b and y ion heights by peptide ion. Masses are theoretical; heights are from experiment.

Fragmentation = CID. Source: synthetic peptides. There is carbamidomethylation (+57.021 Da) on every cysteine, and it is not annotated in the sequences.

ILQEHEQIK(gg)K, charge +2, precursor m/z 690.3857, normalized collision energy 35
227.175 ... 50 b2
355.234 ... 100 b3
389.251 ... 450 y2
439.722 ... 10 b7++
448.751 ... 130 y6++
484.277 ... 90 b4
496.264 ... 20 b8++
502.335 ... 180 y3
513.272 ... 10 y7++
577.302 ... 340 y8++
617.333 ... 240 b9++
621.336 ... 210 b5
630.393 ... 210 y4
633.844 ... 999 y9++
750.378 ... 270 b6
759.436 ... 350 y5
878.437 ... 350 b7
896.495 ... 619 y6
991.521 ... 659 b8
1025.537 ... 410 y7
1153.596 ... 130 y8
1233.659 ... 360 b9
1266.680 ... 10 y9

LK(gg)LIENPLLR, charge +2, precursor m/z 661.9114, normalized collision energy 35
288.203 ... 30 y2
356.229 ... 220 b2
469.313 ... 280 b3
498.340 ... 200 y4
582.397 ... 190 b4
605.369 ... 250 y9++
612.383 ... 240 y5
711.440 ... 110 b5
741.425 ... 410 y6
825.483 ... 70 b6
854.509 ... 519 y7
967.594 ... 999 y8
1035.620 ... 30 b8
1148.704 ... 60 b9

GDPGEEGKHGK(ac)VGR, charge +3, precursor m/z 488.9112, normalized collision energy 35
482.710 ... 500 b10++
505.281 ... 250 y9++
598.313 ... 500 y11++
646.839 ... 999 y12++

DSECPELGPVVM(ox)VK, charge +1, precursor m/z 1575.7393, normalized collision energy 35
492.285 ... 30 y4
688.406 ... 220 y6
718.235 ... 20 b6
745.428 ... 450 y7
831.319 ... 110 b7
858.512 ... 240 y8
888.340 ... 90 b8
987.554 ... 40 y9
1084.607 ... 509 y10
1183.530 ... 340 b11
1244.638 ... 270 y11
1330.565 ... 100 b12
1373.680 ... 90 y12
1429.634 ... 170 b13
1460.712 ... 999 y13

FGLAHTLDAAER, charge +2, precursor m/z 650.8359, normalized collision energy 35
205.097 ... 43 b2
304.162 ... 22 y2
318.181 ... 130 b3
375.199 ... 43 y3
389.218 ... 43 b4
446.236 ... 608 y4
456.730 ... 391 y8++
492.249 ... 239 y9++
499.259 ... 43 b10++
526.277 ... 391 b5
548.791 ... 152 y10++
561.263 ... 261 y5
563.780 ... 43 b11++
577.302 ... 174 y11++
627.325 ... 217 b6
674.347 ... 434 y6
740.409 ... 130 b7
775.394 ... 999 y7
855.436 ... 413 b8
912.453 ... 803 y8
926.473 ... 65 b9
983.490 ... 174 y9
997.510 ... 43 b10
1126.553 ... 87 b11

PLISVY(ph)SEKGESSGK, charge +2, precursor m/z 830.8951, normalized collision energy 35
291.166 ... 60 y3
324.228 ... 190 b3
378.198 ... 220 y4
411.260 ... 80 b4
507.241 ... 50 y5
510.329 ... 60 b5
564.262 ... 559 y6
576.234 ... 100 y10++
625.769 ... 50 y11++
642.300 ... 30 b11++
669.285 ... 340 y12++
685.816 ... 30 b12++
692.357 ... 300 y7
725.827 ... 999 y13++
729.332 ... 30 b13++
753.358 ... 180 b6
757.842 ... 70 b14++
782.369 ... 480 y14++
821.400 ... 969 y8
840.390 ... 30 b7
908.432 ... 370 y9
969.433 ... 170 b8
1097.528 ... 350 b9
1151.462 ... 799 y10
1154.549 ... 50 b10
1250.530 ... 240 y11
1283.592 ... 400 b11
1337.562 ... 979 y12
1370.624 ... 70 b12
1450.646 ... 140 y13
1457.656 ... 50 b13
1514.677 ... 40 b14

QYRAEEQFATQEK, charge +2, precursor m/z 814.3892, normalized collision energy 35
276.155 ... 185 y2
404.214 ... 111 y3
448.230 ... 148 b3
453.209 ... 37 b7++
505.262 ... 629 y4
519.267 ... 74 b4
526.743 ... 74 b8++
562.262 ... 37 b9++
576.299 ... 444 y5
612.786 ... 111 b10++
648.310 ... 481 b5
668.828 ... 222 y11++
676.815 ... 37 b11++
723.367 ... 555 y6
741.336 ... 481 b12++
750.360 ... 222 y12++
777.353 ... 629 b6
851.426 ... 333 y7
905.411 ... 555 b7
980.468 ... 444 y8
1052.480 ... 666 b8
1109.511 ... 111 y9
1123.517 ... 999 b9
1180.548 ... 370 y10
1224.564 ... 555 b10
1336.649 ... 148 y11
1352.623 ... 518 b11
1481.666 ... 370 b12
1499.713 ... 111 y12

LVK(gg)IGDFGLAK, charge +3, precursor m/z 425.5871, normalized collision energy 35
147.113 ... 20 y1
213.160 ... 140 b2
218.150 ... 20 y2
228.152 ... 40 b3++
268.166 ... 10 y5++
284.694 ... 60 b4++
313.205 ... 40 b5++
325.679 ... 160 y6++
331.234 ... 20 y3
354.190 ... 110 y7++
370.719 ... 40 b6++
388.255 ... 260 y4
410.732 ... 130 y8++
444.253 ... 40 b7++
455.298 ... 70 b3
472.764 ... 30 b8++
529.306 ... 30 b9++
531.801 ... 999 y9++
535.324 ... 90 y5
568.382 ... 60 b4
581.335 ... 160 y10++
625.403 ... 50 b5
650.351 ... 80 y6
707.372 ... 160 y7
820.456 ... 10 y8

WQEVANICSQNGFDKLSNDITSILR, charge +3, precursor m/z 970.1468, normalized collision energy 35
315.145 ... 50 b2
444.188 ... 60 b3
488.319 ... 20 y4
509.780 ... 20 y9++
543.256 ... 30 b4
589.367 ... 50 y5
614.293 ... 20 b5
630.370 ... 40 y11++
687.883 ... 20 y12++
702.451 ... 60 y6
728.336 ... 10 b6
761.417 ... 10 y13++
789.928 ... 60 y14++
817.478 ... 30 y7
841.420 ... 60 b7
846.949 ... 70 y15++
889.402 ... 20 b15++
910.979 ... 40 y16++
931.521 ... 70 y8
945.944 ... 50 b16++
954.495 ... 130 y17++
989.460 ... 10 b17++
1001.451 ... 20 b8
1018.553 ... 120 y9
1034.510 ... 539 y18++
1091.052 ... 190 y19++
1103.995 ... 40 b19++
1131.637 ... 40 y10
1148.073 ... 440 y20++
1160.537 ... 10 b20++
1183.592 ... 639 y21++
1216.542 ... 20 b10
1233.126 ... 420 y22++
1259.732 ... 30 y11
1297.648 ... 999 y23++
1361.677 ... 40 y24++
1367.661 ... 20 b24++